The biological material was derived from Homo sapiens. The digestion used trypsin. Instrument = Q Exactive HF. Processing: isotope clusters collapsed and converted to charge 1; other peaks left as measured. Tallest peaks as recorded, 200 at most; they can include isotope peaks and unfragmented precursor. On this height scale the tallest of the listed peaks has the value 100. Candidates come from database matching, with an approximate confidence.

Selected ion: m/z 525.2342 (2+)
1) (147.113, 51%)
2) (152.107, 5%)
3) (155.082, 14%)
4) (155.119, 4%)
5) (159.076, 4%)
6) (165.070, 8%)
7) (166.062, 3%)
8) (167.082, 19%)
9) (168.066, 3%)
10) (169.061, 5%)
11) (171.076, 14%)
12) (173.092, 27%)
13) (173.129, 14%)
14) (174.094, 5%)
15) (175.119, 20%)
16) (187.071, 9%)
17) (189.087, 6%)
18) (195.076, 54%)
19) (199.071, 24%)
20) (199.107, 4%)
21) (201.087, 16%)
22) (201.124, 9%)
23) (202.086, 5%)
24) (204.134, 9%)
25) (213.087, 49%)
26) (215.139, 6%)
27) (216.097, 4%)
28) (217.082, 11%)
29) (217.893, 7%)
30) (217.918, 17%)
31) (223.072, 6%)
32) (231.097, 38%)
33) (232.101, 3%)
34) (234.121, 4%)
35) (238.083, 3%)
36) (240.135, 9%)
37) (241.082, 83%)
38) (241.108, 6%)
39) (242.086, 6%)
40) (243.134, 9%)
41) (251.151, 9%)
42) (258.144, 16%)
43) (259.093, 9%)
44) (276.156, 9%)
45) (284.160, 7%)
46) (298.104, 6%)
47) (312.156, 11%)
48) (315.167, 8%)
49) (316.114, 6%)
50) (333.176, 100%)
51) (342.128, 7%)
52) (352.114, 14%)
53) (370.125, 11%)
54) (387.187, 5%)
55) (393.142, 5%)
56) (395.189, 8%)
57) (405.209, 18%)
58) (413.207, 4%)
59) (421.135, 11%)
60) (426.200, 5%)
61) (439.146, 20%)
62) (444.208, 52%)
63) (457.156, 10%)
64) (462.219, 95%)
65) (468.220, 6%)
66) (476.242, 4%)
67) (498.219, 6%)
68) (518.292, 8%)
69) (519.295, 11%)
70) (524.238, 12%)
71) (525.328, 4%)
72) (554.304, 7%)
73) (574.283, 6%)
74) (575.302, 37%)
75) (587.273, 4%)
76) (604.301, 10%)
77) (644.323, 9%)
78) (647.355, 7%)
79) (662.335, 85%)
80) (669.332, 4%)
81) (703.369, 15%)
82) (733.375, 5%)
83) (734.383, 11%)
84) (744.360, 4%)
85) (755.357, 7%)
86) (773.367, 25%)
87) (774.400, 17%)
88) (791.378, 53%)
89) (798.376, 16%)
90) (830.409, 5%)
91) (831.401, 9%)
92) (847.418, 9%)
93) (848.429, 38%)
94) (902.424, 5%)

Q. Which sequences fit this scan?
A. EEESIEGEK
Estimated confidence: 99%

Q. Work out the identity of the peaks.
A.
147.11 y1
159.08 int. EG-CO
169.06 int. EG-H2O
173.13 int. SI-CO
187.07 int. EG
189.09 int. ES-CO
199.07 int. ES-H2O
201.12 int. SI
215.14 int. IE-CO
217.08 int. ES
231.10 a2
232.10 a2 isotope
241.08 b2-H2O
242.09 b2-H2O isotope
243.13 int. IE
258.14 y2-H2O
259.09 b2
276.16 y2
298.10 int. EGE-H2O
315.17 y3-H2O
316.11 int. EGE
333.18 y3
370.13 b3-H2O
387.19 y7-H2O++
444.21 y4-H2O
457.16 b4-H2O
462.22 y4
575.30 y5
644.32 y6-H2O
662.34 y6
773.37 y7-H2O
791.38 y7

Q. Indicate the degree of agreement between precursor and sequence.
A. The error is -2.1 ppm relative to the theoretical m/z of 525.2353.

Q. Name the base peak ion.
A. It is y3 at m/z 333.176: the last 3 residues (GEK), charge 1+.

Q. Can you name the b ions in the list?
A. b2.

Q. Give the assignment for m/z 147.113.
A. The ion at m/z 147.113 is y1, corresponding to the last residue (K), charge 1+.